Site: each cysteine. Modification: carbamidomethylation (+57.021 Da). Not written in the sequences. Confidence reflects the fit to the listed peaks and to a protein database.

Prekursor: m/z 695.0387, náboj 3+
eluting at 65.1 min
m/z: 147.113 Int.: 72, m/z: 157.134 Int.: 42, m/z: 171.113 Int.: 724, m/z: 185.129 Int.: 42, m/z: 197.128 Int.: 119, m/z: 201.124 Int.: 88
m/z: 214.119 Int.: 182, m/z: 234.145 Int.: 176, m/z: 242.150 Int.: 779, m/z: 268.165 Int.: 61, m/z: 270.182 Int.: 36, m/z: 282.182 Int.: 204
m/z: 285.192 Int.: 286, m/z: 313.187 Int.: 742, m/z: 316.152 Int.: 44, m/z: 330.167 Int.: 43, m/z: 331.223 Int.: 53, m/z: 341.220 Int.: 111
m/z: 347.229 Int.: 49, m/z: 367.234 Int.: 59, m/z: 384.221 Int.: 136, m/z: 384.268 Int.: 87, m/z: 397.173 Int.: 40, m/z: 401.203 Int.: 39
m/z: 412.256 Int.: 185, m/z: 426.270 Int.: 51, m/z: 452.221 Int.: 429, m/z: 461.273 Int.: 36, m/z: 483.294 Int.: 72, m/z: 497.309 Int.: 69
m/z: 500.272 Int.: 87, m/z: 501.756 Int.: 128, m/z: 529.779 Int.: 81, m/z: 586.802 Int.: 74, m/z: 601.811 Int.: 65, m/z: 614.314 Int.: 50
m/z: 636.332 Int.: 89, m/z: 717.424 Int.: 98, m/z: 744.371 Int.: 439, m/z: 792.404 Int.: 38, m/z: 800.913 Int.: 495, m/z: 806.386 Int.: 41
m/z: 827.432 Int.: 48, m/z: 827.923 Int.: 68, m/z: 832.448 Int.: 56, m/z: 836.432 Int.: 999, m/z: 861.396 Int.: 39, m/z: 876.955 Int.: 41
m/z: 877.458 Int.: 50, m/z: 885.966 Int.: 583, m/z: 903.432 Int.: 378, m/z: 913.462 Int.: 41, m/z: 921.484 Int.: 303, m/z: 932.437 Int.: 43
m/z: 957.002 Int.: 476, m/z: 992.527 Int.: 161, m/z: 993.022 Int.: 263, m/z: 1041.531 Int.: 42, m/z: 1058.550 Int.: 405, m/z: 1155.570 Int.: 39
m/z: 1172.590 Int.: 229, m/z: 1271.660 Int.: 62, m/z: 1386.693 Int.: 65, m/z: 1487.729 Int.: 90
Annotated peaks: y1+ +K at 147.113, y2+ +S at 234.145, y3+ +L at 347.229, y4+ +N at 461.273, y6+ +KQ at 717.424, y7+ +D at 832.448, y9+ +PE at 1058.550, y9++ at 529.779, y10+ +N at 1172.590, y10++ at 586.802, y11+ +V at 1271.660, y11++ at 636.332, y12+ +D at 1386.693, y13+ +T at 1487.729, y13++ at 744.371, y14++ +L at 800.913, y15++ +A at 836.432, y16++ +V at 885.966, y17++ +A at 921.484, y18++ +A at 957.002, y19++ +A at 992.527, b2+ +VA at 171.113, b3+ +A at 242.150, b4+ +A at 313.187, b5+ +V at 412.256, b6+ +A at 483.294, y9-NH3+ at 1041.531, y10-NH3+ at 1155.570, y14-NH3++ at 792.404, y15-H2O++ at 827.432, y15-NH3++ at 827.923, y16-H2O++ at 876.955, y16-NH3++ at 877.458, a4+ at 285.192, int(AL-CO) at 157.134, int(AL) at 185.129, int(LS) at 201.124, int(VN) at 214.119, int(TDV) at 316.152, int(LTD) at 330.167, int(ALTD) at 401.203, y19++ 13C at 993.022
Best hit: VAAAVALTDVNPEDKQNLSK
Chance of being right: 99%
Elemental formula: C89H151N25O32
Precursor mass error: -0.7 ppm
Intensity explained: 79%
Bonds covered: 17 of 19
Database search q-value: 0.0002
Protein's organism: Pristionchus pacificus

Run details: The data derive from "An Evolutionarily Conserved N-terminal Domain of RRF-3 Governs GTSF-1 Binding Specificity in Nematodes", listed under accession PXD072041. The study covers Caenorhabditis briggsae and Pristionchus pacificus. Sample details: material: whole animals (gravid adults); genotype: wild type; treatment: IgG control (rabbit IgG); time: adult; extract: immunoprecipitation. Digestion was done with trypsin. Spectra were acquired by HCD fragmentation; the instrument was Q Exactive Plus.